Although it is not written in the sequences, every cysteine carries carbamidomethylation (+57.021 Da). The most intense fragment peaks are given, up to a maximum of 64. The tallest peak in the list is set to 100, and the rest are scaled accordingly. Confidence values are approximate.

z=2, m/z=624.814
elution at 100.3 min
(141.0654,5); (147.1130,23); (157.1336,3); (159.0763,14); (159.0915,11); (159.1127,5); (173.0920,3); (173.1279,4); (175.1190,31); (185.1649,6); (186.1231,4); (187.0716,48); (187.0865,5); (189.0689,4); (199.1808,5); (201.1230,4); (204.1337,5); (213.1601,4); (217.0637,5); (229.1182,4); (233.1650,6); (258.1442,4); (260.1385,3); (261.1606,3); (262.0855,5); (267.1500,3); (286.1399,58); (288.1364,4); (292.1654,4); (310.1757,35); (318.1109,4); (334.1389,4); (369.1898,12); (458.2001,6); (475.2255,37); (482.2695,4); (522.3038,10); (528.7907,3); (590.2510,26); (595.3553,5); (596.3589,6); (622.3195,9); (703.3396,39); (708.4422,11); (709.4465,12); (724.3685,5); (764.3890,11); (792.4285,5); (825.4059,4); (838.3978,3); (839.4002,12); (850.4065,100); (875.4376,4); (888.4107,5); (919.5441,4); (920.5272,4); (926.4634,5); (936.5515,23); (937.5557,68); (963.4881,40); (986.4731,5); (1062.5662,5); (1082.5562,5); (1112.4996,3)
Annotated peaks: 159.0763 [a2]; 175.1190 [y1]; 185.1649 [int VI-CO]; 187.0716 [b2]; 201.1230 [int EV-CO]; 213.1601 [int VI]; 229.1182 [int EV]; 233.1650 [int IF-CO]; 258.1442 [a3]; 261.1606 [int IF]; 286.1399 [b3]; 458.2001 [y4-NH3]; 475.2255 [y4]; 590.2510 [y5]; 703.3396 [y6]; 850.4065 [y7]; 963.4881 [y8]; 1062.5662 [y9]
Possible identities:
  GEVIFLDQGDR, probability 99%
Chemical formula: C54H85N15O19; Monoisotopic mass: 1247.6146 Da; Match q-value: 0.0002; From protein: Uncharacterized protein (B9G79_17835, A0A1Z3NCY4); Protein positions: 670-680; Taxon: Bdellovibrio bacteriovorus
Likely interfering peptide: RPDLILLDYK, charge 2, m/z 623.36; its peaks: 147.1130 [y1]; 310.1757 [y2]; 369.1898 [b3]; 482.2695 [b4]; 595.3553 [b5]; 708.4422 [b6]; 936.5515 [b8]

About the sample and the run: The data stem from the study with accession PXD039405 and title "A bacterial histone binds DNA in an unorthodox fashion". Sample details: organism: Bdellovibrio bacteriovorus; material: cells; extract: whole cell extract; method: Q Exactive, HCD, 120 min gradient. Enzymatic digestion was performed using trypsin. Acquired with HCD fragmentation.